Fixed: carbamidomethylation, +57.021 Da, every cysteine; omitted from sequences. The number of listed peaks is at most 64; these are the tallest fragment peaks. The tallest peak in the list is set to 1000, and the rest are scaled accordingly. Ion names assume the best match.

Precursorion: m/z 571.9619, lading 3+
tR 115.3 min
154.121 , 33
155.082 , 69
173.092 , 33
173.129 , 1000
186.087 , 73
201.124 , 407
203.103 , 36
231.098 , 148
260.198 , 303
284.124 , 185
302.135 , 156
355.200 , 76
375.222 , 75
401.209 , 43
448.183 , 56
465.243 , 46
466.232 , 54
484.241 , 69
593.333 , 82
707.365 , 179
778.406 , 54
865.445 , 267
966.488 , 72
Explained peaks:
260.198 y2+
375.222 y3+
593.333 y5+
707.365 y6+
778.406 y7+
865.445 y8+
966.488 y9+
201.124 b2+
355.200 b4-H2O+
484.241 b5-H2O+
173.129 a2+
155.082 internal-AT-H2O
173.092 internal-AT
186.087 internal-AN
203.103 internal-TE-CO
231.098 internal-TE
284.124 internal-ATE-H2O
302.135 internal-ATE
448.183 internal-NAFD
Peptide matches:
1) SLATEVFTSANAFDIK - 99%
Modified residues: none
Molecular formula: C77H120N18O26
Precursor mass error: +1.0 ppm
Share of listed intensity explained: 95%
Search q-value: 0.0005
Protein: Phospholipid scramblase (THAPSDRAFT_4270, B8C1E3)
Neutral mass: 1712.864 Da

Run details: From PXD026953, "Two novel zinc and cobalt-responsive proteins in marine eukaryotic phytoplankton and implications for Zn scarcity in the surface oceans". The sample: organism: Thalassiosira pseudonana; strain: CCMP1335; material: whole cells; treatment: cobalt added (no zinc); time: log phase; medium: EDTA-buffered trace metal seawater medium. The protease here was trypsin. Instrument | Q Exactive.